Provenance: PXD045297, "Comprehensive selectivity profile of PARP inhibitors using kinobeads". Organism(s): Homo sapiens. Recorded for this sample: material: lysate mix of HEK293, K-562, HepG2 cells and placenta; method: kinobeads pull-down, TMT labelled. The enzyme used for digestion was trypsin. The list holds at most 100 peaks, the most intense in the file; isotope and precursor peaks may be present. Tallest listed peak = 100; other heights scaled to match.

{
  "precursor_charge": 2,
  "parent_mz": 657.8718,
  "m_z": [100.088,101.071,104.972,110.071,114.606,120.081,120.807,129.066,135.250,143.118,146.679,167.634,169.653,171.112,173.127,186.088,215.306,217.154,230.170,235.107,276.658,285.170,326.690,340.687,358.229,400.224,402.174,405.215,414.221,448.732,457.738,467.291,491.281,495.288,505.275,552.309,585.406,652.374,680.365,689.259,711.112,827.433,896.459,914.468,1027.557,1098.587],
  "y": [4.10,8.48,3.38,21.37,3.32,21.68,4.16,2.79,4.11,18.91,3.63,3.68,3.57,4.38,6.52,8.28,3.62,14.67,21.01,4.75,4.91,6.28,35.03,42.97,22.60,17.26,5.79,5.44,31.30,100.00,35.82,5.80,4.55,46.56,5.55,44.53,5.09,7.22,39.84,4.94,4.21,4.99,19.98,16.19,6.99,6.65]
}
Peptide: (tmt)-QHGQFSLAVV
P(correct): 99%
Elemental formula: C57[13C]4H96N15[15N]O16 | Theoretical neutral mass: 1313.7295 Da | Matched intensity: 75% | Bonds covered: 8 of 9 | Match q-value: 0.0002 | Order not shown by the fragments: none
Labelled peaks: Imm-Q at 101.071; Imm-H at 110.071; Imm-F at 120.081; AV-CO internal at 143.118; AV internal at 171.112; GQ internal at 186.088; y(2) at 217.154; tag ion at 230.170; FS internal at 235.107; b(1) at 358.229; b(5)-H2O 2+ at 405.215; b(5) 2+ at 414.221; b(6)-H2O 2+ at 448.732; b(6) 2+ at 457.738; a(2) at 467.291; b(2) at 495.288; b(7)-H2O 2+ at 505.275; b(3) at 552.309; a(4) at 652.374; b(4) at 680.365; b(5) at 827.433; b(6)-H2O at 896.459; b(6) at 914.468; b(7) at 1027.557; b(8) at 1098.587